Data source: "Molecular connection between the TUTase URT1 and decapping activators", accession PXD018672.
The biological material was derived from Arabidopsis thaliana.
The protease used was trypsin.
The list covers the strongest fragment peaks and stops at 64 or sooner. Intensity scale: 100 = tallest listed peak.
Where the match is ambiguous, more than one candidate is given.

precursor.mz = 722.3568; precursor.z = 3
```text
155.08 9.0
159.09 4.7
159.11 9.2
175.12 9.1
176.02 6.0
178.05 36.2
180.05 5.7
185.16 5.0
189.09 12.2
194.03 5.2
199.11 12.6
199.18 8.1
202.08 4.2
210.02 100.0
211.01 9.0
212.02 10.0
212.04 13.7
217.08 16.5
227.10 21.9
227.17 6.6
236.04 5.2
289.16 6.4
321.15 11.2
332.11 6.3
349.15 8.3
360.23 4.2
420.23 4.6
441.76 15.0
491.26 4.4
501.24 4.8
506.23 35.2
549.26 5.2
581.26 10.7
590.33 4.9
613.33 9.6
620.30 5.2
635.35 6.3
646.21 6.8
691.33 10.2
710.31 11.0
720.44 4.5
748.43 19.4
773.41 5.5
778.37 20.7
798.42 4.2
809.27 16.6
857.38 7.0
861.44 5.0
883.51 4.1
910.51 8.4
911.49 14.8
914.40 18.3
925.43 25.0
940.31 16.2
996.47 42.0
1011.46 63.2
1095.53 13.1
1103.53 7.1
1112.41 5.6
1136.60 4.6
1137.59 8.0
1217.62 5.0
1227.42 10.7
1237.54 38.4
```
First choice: QPIKGQIYPEPGFEYENR [high]
Theoretical neutral mass: 2164.0589 Da
Precursor mass error: -4.8 ppm
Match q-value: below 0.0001
Source protein: Delta(24)-sterol reductase (DIM, Q39085)
Position in protein: 428-445
Measured neutral mass: 2164.049 Da
Order not fixed by the main ion series: Q1-Y8, P9-E10, Y15-E16
Ions assigned: 175.12 [y1 +R]; 289.16 [y2 +N]; 581.26 [y4 +YE]; 710.31 [y5 +E]; 857.38 [y6 +F]; 914.40 [y7 +G]; 1011.46 [y8 +P]; 506.23 [y8^2]; 1237.54 [y10 +PE]; 635.35 [b6-NH3]; 748.43 [b7-NH3]; 910.51 [b8-H2O]; 911.49 [b8-NH3]; 1136.60 [b10-H2O]; 1137.59 [b10-NH3]